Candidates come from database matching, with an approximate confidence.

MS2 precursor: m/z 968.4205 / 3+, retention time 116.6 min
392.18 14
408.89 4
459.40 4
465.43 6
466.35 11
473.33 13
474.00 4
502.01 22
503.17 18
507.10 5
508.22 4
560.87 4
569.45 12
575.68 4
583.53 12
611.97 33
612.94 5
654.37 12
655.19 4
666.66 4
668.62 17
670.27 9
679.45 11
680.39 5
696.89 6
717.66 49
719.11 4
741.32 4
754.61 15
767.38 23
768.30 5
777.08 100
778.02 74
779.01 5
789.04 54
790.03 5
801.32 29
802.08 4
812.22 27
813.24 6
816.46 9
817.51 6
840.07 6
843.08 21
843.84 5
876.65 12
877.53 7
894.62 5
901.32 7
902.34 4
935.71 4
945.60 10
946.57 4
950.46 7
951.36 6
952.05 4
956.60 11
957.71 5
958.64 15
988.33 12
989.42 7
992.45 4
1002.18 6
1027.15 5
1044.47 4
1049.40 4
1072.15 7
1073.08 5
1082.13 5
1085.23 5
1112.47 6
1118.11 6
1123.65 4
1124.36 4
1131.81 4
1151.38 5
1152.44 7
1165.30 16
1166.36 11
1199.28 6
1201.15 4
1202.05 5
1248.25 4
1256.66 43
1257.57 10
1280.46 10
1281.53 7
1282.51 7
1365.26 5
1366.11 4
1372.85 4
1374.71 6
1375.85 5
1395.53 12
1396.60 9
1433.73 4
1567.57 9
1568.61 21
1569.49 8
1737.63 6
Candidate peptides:
1. (+304.21)-FLN(+0.98)HEGYGIGDDEYSC(+57.02)AYDGC(+57.02)R [20%]
2. (+304.21)-FLNHEGYGIGDDEYSC(+57.02)AYDGC(+57.02)R via the M+1 peak [20%]
The extra dalton could be deamidation or an isotope peak.
Peak assignments for the leading candidate:
- y(3)+, 392.18
- y(4)+, 507.10
- y(5)+, 670.27
- y(6)+, 741.32
- b(12)++ or y(21)-H2O+++, 812.22
- y(7)+, 901.32
- y(7)+ isotope, 902.34
- b(14)++, 958.64
- y(8)+, 988.33
- y(8)+ isotope, 989.42
- b(15)++, 1002.18
- b(16)++, 1082.13
- y(19)++, 1112.47
- y(9)+, 1151.38
- b(18)++, 1199.28
- b(19)++, 1256.66
- y(10)+, 1280.46
- y(10)+ isotope, 1281.53
- b(21)++, 1365.26
- y(11)+, 1395.53
- y(11)+ isotope, 1396.60
- y(13)+, 1567.57
- y(15)+, 1737.63

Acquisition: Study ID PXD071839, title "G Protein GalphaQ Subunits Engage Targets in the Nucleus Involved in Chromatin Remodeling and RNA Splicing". The sample was taken from Homo sapiens. Peptides were generated by digestion with trypsin. Instrument = Orbitrap Fusion; fragmentation = CID. Low-resolution MS/MS; allow 0.5 m/z on fragment masses.